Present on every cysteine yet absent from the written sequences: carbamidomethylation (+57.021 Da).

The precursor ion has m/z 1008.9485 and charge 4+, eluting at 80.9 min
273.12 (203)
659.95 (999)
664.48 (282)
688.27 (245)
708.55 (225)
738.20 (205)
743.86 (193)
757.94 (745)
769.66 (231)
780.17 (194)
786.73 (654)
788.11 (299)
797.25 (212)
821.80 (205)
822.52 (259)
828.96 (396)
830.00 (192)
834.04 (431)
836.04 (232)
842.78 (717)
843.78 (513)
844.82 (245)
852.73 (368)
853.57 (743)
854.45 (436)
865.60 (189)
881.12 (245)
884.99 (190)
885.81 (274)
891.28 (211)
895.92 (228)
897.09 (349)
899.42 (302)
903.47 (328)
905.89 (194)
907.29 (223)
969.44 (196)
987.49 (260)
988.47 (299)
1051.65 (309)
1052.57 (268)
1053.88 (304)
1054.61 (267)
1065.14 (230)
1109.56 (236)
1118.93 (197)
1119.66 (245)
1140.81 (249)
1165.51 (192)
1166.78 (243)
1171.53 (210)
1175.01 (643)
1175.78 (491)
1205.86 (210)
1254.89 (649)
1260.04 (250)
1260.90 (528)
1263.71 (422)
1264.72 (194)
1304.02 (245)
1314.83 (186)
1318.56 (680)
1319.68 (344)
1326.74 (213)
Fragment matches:
- y9+, 1051.65
- y11+ +PD, 1263.71
- y20++, 1118.93
- y21++ +L, 1175.01
- y22+++ +L, 821.80
- y23++ +G, 1260.04
- b12+, 1318.56
- b12++, 659.95
- b13++ +P, 708.55
- b14++ +V, 757.94
- b15++ +G, 786.73
- b17++ +LL, 899.42
- b20++ +ESD, 1065.14
- b24+++, 852.73
- y11+ M+1, 1264.72
- b12+ M+1, 1319.68
Candidate: KTCGAHSDCDADPVGLLESDLSPESQPDPFHAGM(+15.99)TFK
Reliability: 0.90
Alternatives: none in contention
Bond coverage: 10 of 36
Protein match: Uncharacterized protein (TGME49_315510, A0A125YVR2)

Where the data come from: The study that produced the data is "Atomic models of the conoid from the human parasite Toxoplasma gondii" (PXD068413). Organism(s): Toxoplasma gondii. The proteins were cleaved with trypsin. Analysis was carried out on Orbitrap Eclipse. MS2 resolution: low (0.5 m/z tolerance).